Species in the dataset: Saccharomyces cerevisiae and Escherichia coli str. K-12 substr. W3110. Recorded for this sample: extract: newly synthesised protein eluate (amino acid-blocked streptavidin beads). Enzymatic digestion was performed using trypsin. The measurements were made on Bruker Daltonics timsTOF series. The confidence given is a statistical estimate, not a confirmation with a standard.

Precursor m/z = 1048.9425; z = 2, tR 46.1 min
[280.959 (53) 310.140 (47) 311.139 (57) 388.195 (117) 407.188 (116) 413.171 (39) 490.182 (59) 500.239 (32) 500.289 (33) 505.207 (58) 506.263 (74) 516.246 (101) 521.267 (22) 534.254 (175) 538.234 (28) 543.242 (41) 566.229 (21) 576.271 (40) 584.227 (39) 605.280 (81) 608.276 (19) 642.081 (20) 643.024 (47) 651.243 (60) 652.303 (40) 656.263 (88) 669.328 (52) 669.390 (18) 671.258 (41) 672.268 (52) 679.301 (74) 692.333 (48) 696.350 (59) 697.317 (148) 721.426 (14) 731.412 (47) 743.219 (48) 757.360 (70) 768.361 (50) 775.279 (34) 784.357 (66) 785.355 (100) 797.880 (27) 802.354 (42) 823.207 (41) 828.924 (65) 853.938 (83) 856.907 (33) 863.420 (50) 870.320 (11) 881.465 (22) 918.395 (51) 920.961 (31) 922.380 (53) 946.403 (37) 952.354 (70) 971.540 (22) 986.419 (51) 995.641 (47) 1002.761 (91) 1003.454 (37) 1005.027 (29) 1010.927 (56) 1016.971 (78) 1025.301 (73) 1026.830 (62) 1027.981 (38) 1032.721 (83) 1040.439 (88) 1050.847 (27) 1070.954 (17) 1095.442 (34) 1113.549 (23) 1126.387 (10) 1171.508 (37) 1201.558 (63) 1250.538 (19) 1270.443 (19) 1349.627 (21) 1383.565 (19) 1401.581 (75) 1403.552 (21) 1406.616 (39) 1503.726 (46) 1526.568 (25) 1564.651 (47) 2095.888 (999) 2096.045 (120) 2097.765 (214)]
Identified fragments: 407.19 [y3+], 506.26 [y4+], 768.36 [y6+], 534.25 [b5+], 697.32 [b6+], 784.36 [b7+], 1383.57 [y12-NH3+], 516.25 [b5-H2O+], 679.30 [b6-H2O+], 1040.44 [parent-NH3++]
Likeliest peptide: SADLFYSPDGEM(ox)FDVMEK
Assignment confidence: 0.70
Could also be: other 0.30